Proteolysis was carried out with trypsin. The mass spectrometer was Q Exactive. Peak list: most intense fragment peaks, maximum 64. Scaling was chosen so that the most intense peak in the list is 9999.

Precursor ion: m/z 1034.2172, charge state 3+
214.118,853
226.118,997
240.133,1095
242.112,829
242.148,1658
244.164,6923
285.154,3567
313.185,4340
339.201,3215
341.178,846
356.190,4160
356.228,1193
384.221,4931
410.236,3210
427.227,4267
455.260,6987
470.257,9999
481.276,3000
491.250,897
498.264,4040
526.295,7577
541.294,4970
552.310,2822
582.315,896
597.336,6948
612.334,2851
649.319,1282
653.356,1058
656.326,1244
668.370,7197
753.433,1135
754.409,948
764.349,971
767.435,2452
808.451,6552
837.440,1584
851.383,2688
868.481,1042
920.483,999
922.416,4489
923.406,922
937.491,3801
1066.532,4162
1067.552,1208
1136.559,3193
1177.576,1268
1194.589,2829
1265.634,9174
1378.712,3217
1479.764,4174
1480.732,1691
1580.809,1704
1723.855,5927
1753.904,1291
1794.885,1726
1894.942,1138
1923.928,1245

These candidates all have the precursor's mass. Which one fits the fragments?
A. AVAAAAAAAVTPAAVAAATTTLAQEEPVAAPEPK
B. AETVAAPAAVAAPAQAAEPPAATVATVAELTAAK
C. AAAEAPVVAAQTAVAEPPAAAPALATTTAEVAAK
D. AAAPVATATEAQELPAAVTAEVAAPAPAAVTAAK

AVAAAAAAAVTPAAVAAATTTLAQEEPVAAPEPK (A).

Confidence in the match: 99%
Fragment ions: 244.164 y2 +PK; 470.257 y4 +PE; 541.294 y5 +A; 612.334 y6 +A; 808.451 y8 +PV; 937.491 y9 +E; 1066.532 y10 +E; 1194.589 y11 +Q; 1265.634 y12 +A; 1378.712 y13 +L; 1479.764 y14 +T; 1580.809 y15 +T; 242.148 b3 +AVA; 313.185 b4 +A; 384.221 b5 +A; 455.260 b6 +A; 526.295 b7 +A; 597.336 b8 +A; 668.370 b9 +A; 767.435 b10 +V; 868.481 b11 +T; 1177.576 y11-NH3; 356.228 a5; 214.118 int. AAA; 240.133 int. PAA; 285.154 int. AAAA; 339.201 int. PAAV; 341.178 int. TPAA; 410.236 int. PAAVA; 481.276 int. PAAVAA